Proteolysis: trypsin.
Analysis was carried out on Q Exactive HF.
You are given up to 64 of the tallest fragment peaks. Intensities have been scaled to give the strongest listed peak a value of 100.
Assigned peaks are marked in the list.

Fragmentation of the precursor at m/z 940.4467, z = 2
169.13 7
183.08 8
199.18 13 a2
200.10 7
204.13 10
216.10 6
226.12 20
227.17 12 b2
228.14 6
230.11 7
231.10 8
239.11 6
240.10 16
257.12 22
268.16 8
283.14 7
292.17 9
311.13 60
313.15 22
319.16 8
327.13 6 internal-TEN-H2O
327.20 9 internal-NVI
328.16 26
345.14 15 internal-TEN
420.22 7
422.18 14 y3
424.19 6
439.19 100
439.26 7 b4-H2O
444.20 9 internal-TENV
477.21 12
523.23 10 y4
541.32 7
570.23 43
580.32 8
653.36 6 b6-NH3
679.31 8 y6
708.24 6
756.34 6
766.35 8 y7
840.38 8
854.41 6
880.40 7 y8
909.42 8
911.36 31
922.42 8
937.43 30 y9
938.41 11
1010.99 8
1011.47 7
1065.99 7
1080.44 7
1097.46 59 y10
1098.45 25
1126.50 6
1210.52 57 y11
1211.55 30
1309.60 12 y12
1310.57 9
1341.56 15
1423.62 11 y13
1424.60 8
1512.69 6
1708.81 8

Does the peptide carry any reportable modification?
Yes, as follows: carbamidomethylation on C8 and carbamidomethylation on C15.

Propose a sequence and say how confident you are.
ILTENVIC(cam)GNSGVTC(cam)SR
Certainty: 90%
Not ruled out: none found

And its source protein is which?
Mucin-6 (MUC6, Q6W4X9), residues 910 to 926.

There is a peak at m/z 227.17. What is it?
The peak at m/z 227.17 is b2: the first 2 residues (IL), charge 1+.

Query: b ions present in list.
b2.

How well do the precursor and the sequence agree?
We calculate m/z 940.4537, so the error is -7.4 ppm.